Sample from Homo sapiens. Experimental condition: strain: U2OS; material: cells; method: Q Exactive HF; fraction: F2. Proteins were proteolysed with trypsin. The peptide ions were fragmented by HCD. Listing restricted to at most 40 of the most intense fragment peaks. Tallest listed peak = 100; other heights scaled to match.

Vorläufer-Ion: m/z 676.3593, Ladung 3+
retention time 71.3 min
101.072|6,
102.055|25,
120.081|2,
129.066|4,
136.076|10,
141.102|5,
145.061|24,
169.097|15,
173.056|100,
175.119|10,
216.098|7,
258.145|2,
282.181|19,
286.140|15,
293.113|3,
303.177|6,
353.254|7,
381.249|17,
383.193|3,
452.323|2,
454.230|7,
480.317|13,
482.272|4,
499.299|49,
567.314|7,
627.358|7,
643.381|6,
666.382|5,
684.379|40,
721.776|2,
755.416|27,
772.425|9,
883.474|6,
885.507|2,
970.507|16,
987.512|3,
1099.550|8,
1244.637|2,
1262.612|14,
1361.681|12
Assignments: 175.119 [y1], 303.177 [y2], 499.299 [y4], 627.358 [y5], 684.379 [y6], 755.416 [y7], 883.474 [y8], 970.507 [y9], 1099.550 [y10], 1262.612 [y11], 1361.681 [y12], 173.056 [b1], 286.140 [b2], 383.193 [b3], 454.230 [b4], 567.314 [b5], 666.382 [b6], 482.272 [y4-NH3], 145.061 [a1], 258.145 [a2], 129.066 [internal-AG], 141.102 [internal-PA-CO], 169.097 [internal-PA], 216.098 [internal-SQ], 282.181 [internal-LPA], 293.113 [internal-YE], 381.249 [internal-PALV], 480.317 [internal-PALVV], 643.381 [internal-PALVVY], 101.072 [Q immonium], 102.055 [E immonium], 136.076 [Y immonium]
Best hit: (+43.01)-ELPALVVYESQAGQPVQR (99%)
Theoretical neutral mass: 2026.0484 Da
Precursor error: +3.8 ppm
Backbone bonds with an ion: 16 of 17
Source protein: Protein naked cuticle homolog 1 (NKD1, Q969G9)
Protein's organism: Homo sapiens
Neutral mass: 2026.056 Da